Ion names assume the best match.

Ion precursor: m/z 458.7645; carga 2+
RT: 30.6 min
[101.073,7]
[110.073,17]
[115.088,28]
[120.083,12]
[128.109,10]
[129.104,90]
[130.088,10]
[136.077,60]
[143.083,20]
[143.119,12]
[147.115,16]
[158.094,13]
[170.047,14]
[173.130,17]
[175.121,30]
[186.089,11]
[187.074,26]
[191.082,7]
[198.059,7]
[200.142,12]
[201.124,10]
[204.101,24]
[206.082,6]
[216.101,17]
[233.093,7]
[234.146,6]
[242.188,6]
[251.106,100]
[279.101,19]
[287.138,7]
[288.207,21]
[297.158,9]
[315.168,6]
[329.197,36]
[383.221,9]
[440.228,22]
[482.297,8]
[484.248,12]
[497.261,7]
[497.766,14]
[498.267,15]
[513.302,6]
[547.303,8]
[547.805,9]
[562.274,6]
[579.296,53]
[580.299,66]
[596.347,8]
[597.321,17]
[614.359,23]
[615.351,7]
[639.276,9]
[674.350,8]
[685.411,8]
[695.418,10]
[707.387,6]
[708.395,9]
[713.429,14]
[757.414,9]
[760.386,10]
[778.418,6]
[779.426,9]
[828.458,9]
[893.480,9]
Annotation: 204.101: y2 +NA, 143.083: b2 +AA, 614.359: b6, 713.429: b7 +V, 186.089: y2-H2O, 187.074: y2-NH3, 757.414: y7-NH3, 828.458: y8-NH3, 596.347: b6-H2O, 695.418: b7-H2O, 115.088: a2
Peptide: AALKETVNA 98%
Modifications: none
Elemental formula: C39H69N11O14
Theoretical neutral mass: 915.5025 Da
Error: +13.0 ppm
Explained intensity: 17%
Residues the ladder does not order: L3-T6, N8-A9
Likely interfering peptide: KNSATIYDVAHR, 3+, precursor 458.92. Ions: 175.121: y1, 383.221: y3, 597.321: y5, 615.351: b6, 760.386: y6, 778.418: b7

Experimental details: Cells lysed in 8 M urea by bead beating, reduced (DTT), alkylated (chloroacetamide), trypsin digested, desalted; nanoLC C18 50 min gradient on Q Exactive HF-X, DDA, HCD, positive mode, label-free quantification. Protein digestion was performed with trypsin. Instrument: Q Exactive HF-X (fragmentation by HCD).